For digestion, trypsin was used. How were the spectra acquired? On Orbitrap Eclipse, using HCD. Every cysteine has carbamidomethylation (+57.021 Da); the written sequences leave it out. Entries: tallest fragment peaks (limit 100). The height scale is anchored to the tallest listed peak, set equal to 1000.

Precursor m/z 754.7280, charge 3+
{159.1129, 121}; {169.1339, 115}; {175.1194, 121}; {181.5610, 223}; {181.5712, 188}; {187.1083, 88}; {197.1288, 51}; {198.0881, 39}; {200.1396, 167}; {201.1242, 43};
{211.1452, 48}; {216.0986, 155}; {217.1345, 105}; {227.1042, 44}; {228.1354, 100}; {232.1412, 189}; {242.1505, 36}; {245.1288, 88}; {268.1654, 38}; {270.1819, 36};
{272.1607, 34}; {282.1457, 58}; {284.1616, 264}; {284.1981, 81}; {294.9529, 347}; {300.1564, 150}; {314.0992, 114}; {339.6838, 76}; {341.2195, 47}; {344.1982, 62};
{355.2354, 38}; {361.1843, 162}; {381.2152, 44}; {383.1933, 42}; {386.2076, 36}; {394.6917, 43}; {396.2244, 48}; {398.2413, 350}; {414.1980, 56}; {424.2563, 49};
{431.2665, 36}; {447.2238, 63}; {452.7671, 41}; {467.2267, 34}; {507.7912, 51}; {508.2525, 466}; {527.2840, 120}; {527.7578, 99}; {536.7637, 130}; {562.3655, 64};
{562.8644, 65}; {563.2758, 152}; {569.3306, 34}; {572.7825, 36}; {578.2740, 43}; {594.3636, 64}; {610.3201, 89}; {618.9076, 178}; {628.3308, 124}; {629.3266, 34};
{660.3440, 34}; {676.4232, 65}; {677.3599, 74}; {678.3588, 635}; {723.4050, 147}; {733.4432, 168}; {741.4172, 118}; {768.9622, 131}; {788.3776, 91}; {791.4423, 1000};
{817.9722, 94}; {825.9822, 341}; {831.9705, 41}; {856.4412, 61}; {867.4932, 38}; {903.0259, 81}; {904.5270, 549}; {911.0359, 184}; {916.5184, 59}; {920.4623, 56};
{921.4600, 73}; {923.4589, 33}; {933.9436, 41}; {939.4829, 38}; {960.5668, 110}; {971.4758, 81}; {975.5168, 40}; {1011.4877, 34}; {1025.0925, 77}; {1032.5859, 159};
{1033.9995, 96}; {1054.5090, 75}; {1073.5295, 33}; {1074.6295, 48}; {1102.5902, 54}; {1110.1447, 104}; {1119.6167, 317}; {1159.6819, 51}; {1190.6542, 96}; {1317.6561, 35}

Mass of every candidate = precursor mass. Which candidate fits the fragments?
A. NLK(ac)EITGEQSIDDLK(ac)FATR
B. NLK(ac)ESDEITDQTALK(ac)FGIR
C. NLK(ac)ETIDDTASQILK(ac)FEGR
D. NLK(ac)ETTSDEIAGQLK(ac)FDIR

The answer is C, NLK(ac)ETIDDTASQILK(ac)FEGR.

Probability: 90%
Assignments:
mz,ion
175.1194,y_1
198.0881,internal SQ-H2O
200.1396,a_2
216.0986,internal SQ
228.1354,b_2
232.1412,y_2
242.1505,internal QI
272.1607,internal K(ac)E-CO
282.1457,internal K(ac)E-H2O
284.1981,internal LK(ac)
300.1564,internal K(ac)E
339.6838,y_5++
355.2354,internal QIL
361.1843,y_3
381.2152,b_3-NH3
396.2244,y_6++
398.2413,b_3
431.2665,internal LK(ac)F
447.2238,internal K(ac)FE
452.7671,y_7++
507.7912,y_8-H2O++
508.2525,y_4
527.2840,b_4
527.7578,b_9-H2O++
536.7637,b_9++
563.2758,b_10-H2O++
610.3201,b_5-H2O
628.3308,b_5
660.3440,y_5-H2O
678.3588,y_5
723.4050,b_6-H2O
741.4172,b_6
791.4423,y_6
856.4412,b_7
904.5270,y_7
971.4758,b_8
1032.5859,y_8
1054.5090,b_9-H2O
1102.5902,y_9-NH3
1119.6167,y_9
1190.6542,y_10